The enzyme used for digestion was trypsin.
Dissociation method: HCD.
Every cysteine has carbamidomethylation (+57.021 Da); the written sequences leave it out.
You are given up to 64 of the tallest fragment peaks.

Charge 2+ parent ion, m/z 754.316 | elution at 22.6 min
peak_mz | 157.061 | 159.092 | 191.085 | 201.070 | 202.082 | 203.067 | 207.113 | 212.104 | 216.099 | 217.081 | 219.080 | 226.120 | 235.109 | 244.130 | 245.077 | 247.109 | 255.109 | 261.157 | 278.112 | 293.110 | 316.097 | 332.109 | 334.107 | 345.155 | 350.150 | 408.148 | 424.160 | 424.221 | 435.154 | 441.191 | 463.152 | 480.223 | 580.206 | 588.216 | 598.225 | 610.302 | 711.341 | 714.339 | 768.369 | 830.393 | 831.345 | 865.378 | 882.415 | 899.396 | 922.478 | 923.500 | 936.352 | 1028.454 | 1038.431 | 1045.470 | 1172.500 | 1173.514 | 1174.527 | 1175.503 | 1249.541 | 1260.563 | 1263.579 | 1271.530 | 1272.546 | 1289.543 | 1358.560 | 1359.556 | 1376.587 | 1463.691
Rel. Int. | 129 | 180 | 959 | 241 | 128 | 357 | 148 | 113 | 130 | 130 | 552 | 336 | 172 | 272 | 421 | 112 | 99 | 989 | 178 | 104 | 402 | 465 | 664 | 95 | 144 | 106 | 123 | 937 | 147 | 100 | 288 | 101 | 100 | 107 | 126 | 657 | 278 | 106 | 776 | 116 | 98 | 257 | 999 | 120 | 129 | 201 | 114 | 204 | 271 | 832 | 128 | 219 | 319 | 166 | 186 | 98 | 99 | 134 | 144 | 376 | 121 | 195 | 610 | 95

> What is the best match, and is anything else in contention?
MSDEYNGTWYNK
Confidence: confident
Also possible: none close

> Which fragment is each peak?
mz,ion
159.092,Imm-W
191.085,a2
201.070,b2-H2O
203.067,SD internal
217.081,DE-CO internal
219.080,b2
244.130,y2-NH3
245.077,DE internal
261.157,y2
278.112,YN internal
316.097,b3-H2O
332.109,SDE internal
334.107,b3
345.155,GTW internal
350.150,WY internal
424.221,y3
435.154,a4
463.152,b4
610.302,y4
711.341,y5
768.369,y6
865.378,y7-NH3
882.415,y7
1028.454,y8-NH3
1045.470,y8
1174.527,y9
1271.530,y10-H2O
1289.543,y10
1358.560,y11-H2O
1359.556,y11-NH3
1376.587,y11

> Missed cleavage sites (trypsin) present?
Zero.

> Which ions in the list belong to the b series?
b2, b3 and b4.

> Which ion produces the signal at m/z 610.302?
At m/z 610.302: y4, corresponding to the last 4 residues (WYNK), charge 1+.